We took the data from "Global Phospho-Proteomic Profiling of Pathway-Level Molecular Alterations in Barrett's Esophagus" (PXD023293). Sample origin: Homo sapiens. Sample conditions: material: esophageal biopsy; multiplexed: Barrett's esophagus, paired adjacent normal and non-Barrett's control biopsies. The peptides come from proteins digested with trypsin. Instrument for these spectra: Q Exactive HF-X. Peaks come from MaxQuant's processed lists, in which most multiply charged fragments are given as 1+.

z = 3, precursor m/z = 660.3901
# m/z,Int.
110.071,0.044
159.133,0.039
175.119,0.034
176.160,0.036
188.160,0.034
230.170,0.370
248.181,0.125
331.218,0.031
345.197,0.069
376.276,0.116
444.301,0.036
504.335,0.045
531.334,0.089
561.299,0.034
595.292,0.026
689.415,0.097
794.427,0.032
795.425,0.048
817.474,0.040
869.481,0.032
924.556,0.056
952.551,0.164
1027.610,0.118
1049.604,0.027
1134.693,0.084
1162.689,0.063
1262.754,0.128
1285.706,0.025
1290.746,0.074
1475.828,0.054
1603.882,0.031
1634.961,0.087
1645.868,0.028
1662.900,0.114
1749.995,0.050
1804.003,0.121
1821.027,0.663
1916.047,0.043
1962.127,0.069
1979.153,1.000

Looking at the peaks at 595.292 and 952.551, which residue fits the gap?
The distance between the peaks is 357.259, which fits the residue mass of lysine (K) with a TMT 6/10/11-plex tag, 357.258.

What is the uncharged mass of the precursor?
1978.148 Da. Working: subtract the proton mass 1.00728 from the m/z, then multiply by 3.

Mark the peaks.
intact tag = 230.17; b1 = 345.20; y1 = 376.28; y2 = 504.34; b3 = 595.29; y4 = 689.42; y5 = 817.47; a4 = 924.56; b4 = 952.55; y7 = 1027.61; b5 = 1049.60; a6 = 1134.69; b6 = 1162.69; a7 = 1262.75; b7 = 1290.75; b9 = 1475.83; b10 = 1603.88; y10 = 1634.96; precursor = 1979.15

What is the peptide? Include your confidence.
1. (+229.16)-DYSK(+229.16)PIQGQQK(+229.16)	almost certain, 99%

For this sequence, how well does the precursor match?
The calculated m/z comes out at 660.3891, for an error of +1.4 ppm.

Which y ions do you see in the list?
y1, y2, y4, y5, y7 and y10.